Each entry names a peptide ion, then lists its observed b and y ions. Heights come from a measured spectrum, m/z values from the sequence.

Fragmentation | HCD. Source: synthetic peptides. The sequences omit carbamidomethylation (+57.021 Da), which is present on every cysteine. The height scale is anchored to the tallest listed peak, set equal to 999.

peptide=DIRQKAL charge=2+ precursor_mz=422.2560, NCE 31
132.102 [490] [y1]
203.139 [360] [y2]
229.118 [110] [b2]
308.200 [100] [y5++]
321.190 [60] [b5++]
331.234 [40] [y3]
356.709 [999] [b6++]
364.742 [519] [y6++]
385.219 [330] [b3]
513.278 [250] [b4]
615.394 [340] [y5]
641.373 [839] [b5]
712.410 [200] [b6]

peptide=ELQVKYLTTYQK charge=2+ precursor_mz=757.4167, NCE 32
147.113 [619] [y1]
243.134 [230] [b2]
275.171 [310] [y2]
371.193 [999] [b3]
438.235 [300] [y3]
470.261 [210] [b4]
488.279 [50] [b8++]
522.790 [80] [y8++]
539.282 [330] [y4]
572.324 [60] [y9++]
598.356 [60] [b5]
636.353 [240] [y10++]
640.330 [400] [y5]
692.895 [180] [y11++]
753.414 [340] [y6]
761.419 [160] [b6]
874.503 [250] [b7]
916.477 [999] [y7]
975.551 [50] [b8]
1044.572 [859] [y8]
1076.599 [110] [b9]
1143.641 [450] [y9]
1271.699 [180] [y10]

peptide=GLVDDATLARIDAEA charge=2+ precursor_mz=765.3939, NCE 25
171.113 [529] [b2]
219.098 [250] [y2]
270.181 [490] [b3]
290.135 [230] [y3]
385.208 [260] [b4]
405.162 [110] [y4]
500.235 [210] [b5]
506.775 [100] [b10++]
518.246 [140] [y5]
571.272 [310] [b6]
620.830 [170] [b12++]
656.349 [390] [b13++]
672.320 [230] [b7]
674.347 [649] [y6]
680.341 [170] [y13++]
720.870 [340] [b14++]
745.384 [999] [y7]
785.404 [110] [b8]
856.441 [140] [b9]
858.468 [679] [y8]
959.516 [969] [y9]
1012.542 [370] [b10]
1030.553 [420] [y10]
1125.626 [340] [b11]
1145.580 [400] [y11]
1240.653 [340] [b12]
1260.607 [879] [y12]
1311.690 [430] [b13]
1359.675 [160] [y13]

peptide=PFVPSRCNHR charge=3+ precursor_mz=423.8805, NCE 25
175.119 [70] [y1]
245.128 [280] [b2]
344.197 [60] [b3]
415.196 [10] [y6++]
463.722 [819] [y7++]
513.257 [799] [y8++]
586.791 [999] [y9++]

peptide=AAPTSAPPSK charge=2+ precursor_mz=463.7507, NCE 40
143.081 [80] [b2]
147.113 [60] [y1]
234.145 [50] [y2]
331.198 [140] [y3]
392.714 [100] [y8++]
428.250 [999] [y4]
499.287 [90] [y5]
586.320 [220] [y6]
687.367 [310] [y7]
784.420 [40] [y8]

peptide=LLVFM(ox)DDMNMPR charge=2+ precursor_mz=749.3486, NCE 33
175.119 [60] [y1]
227.175 [999] [b2]
272.172 [330] [y2]
326.244 [150] [b3]
403.212 [100] [y3]
513.196 [80] [y8++]
517.255 [110] [y4]
586.730 [160] [y9++]
636.265 [10] [y10++]
648.296 [230] [y5]
763.323 [240] [y6]
878.349 [480] [y7]
1025.385 [340] [y8]
1172.453 [410] [y9]
1271.522 [180] [y10]